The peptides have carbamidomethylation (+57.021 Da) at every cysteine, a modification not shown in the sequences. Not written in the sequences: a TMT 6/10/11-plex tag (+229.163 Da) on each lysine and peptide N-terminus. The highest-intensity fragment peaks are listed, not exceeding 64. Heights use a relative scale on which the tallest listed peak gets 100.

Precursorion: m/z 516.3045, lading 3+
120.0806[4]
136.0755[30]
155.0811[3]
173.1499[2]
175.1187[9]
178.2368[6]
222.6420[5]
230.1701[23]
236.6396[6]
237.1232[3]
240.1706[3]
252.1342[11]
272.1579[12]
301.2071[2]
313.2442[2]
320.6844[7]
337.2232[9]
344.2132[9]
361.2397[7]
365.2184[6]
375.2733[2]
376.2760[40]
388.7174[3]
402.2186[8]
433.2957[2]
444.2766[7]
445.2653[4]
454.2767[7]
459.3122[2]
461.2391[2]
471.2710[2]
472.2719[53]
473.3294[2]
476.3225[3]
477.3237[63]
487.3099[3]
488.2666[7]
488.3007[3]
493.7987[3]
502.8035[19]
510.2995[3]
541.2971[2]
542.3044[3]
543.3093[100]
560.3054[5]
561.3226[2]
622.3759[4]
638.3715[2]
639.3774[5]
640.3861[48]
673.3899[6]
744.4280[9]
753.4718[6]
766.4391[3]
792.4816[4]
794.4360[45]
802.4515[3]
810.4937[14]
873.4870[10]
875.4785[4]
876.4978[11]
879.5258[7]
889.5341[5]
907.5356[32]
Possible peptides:
#1 NQAPPGLYTK	99%
PTMs: only the fixed ones | Theoretical neutral mass: 1545.8921 Da | Precursor mass error: -0.3 ppm | From protein: argininosuccinate synthase (ASS1, A0ABI7Y4R5) | Residues: 251-260 | Measured neutral mass: 1545.892 Da | Order not fixed by the main ion series: none
Ions assigned: 543.3093 (b(3)); 477.3237 (y(2)); 472.2719 (b(2)); 640.3861 (y(3)); 794.4360 (b(6)); 376.2760 (y(1)); 136.0755 (immonium Y); 230.1701 (tag ion); 502.8035 (y(7)++); 810.4937 (y(5)); 252.1342 (int. PPG); 344.2132 (b(1)); 444.2766 (a(2)); 454.2767 (y(6)++); 753.4718 (y(4)); 365.2184 (int. PPGL); 889.5341 (y(6)-H2O); 622.3759 (y(3)-H2O); 792.4816 (y(5)-H2O); 155.0811 (int. PG); 766.4391 (a(6)); 510.2995 (prec-H2O+++); 493.7987 (y(7)-H2O++); 459.3122 (y(2)-H2O)

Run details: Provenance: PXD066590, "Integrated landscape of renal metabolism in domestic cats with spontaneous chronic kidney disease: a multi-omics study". The sample originates from Felis catus. Sample details: material: kidney medulla. The protein sample was treated with trypsin for digestion. The peptides were measured on Orbitrap Fusion Lumos.